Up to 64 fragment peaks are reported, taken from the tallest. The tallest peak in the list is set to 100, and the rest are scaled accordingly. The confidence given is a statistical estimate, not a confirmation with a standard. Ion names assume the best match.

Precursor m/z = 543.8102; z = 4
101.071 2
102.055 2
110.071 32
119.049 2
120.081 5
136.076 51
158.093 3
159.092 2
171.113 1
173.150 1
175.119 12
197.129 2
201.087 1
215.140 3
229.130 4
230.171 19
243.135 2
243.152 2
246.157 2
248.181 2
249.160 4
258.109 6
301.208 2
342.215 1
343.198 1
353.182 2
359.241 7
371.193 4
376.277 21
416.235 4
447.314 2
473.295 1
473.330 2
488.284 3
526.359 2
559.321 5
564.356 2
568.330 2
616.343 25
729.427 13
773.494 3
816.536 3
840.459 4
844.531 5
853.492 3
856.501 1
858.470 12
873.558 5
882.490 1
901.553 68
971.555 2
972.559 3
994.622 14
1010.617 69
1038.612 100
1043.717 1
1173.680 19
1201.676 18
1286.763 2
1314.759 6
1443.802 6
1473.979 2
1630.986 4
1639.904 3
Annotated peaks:
E immonium: 102.055
H immonium: 110.071
Y immonium: 136.076
y1-NH3: 158.093
internal LG: 171.113
y1: 175.119
internal AE: 201.087
internal LE-CO: 215.140
y2-NH3: 229.130
cleaved tag: 230.171
internal LE: 243.135
y2: 246.157
internal GAE: 258.109
b1: 301.208
y3-NH3: 342.215
y3: 359.241
internal ELGA: 371.193
b2: 416.235
internal DK(+229.16): 473.295
y4: 488.284
y5: 559.321
y6: 616.343
y7: 729.427
b3: 773.494
a4: 816.536
y8-H2O: 840.459
b4: 844.531
y8: 858.470
a5: 873.558
b5: 901.553
y9: 971.555
a6: 1010.617
b6: 1038.612
a7: 1173.680
b7: 1201.676
a8: 1286.763
b8: 1314.759
b9: 1443.802
Peptide: (+229.16)-ADK(+229.16)AGHYLELGAEIAR
ID confidence: confident
Modified residues: a TMT 6/10/11-plex tag on the N-terminus and a TMT 6/10/11-plex tag on K3
Elemental formula: C91[13C]8H160N24[15N]2O28
Error: +0.6 ppm
Backbone bonds with an ion: 15 of 15
Source protein: Mannosyl-oligosaccharide 1,2-alpha-mannosidase IB (MAN1A2, O60476)
Residues: 477-492
Species: Homo sapiens

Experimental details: Organism of origin: Homo sapiens. Sample details: strain: iPSC line with NKX2-1 GFP and SFTPC tdTomato reporters; material: iPSC-derived alveolar epithelial type 2 cells; genotype: doxycycline-inducible KRAS G12D in AAVS1; extract: whole proteome; tmt mix: doxycycline vs vehicle. Enzymatic digestion was performed using trypsin. Spectrometer: Q Exactive HF-X. Fragment peaks have been charge-reduced to 1+ wherever their charge could be determined.